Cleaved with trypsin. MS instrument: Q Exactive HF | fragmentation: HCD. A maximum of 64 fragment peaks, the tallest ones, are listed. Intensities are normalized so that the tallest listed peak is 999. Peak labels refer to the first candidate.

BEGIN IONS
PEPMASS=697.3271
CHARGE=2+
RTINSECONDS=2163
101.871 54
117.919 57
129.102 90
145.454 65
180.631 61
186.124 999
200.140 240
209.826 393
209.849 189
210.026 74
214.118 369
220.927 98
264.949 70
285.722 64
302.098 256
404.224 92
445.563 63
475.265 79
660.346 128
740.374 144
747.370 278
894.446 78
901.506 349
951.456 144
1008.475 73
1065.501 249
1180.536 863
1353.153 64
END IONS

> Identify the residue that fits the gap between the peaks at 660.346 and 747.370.
The gap equals 87.024 and corresponds to serine (S), which has a residue mass of 87.032.

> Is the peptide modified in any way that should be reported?
None.

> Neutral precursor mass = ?
The neutral mass is 1392.640 Da, from (m/z − 1.00728) × 2.

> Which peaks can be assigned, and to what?
404.224 [y4], 475.265 [y5 +A], 660.346 [y7 +GQ], 747.370 [y8 +S], 894.446 [y9 +F], 951.456 [y10 +G], 1008.475 [y11 +G], 1065.501 [y12 +G], 1180.536 [y13 +D], 214.118 [b2 +NV], 186.124 [a2]

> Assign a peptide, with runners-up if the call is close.
NVDGGGFSGQAGATR
Reliability: 99%

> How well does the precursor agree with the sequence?
Expected m/z 697.3264; deviation +1.0 ppm.

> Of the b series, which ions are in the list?
b2.

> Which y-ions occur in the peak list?
y4, y5, y7, y8, y9, y10, y11, y12 and y13.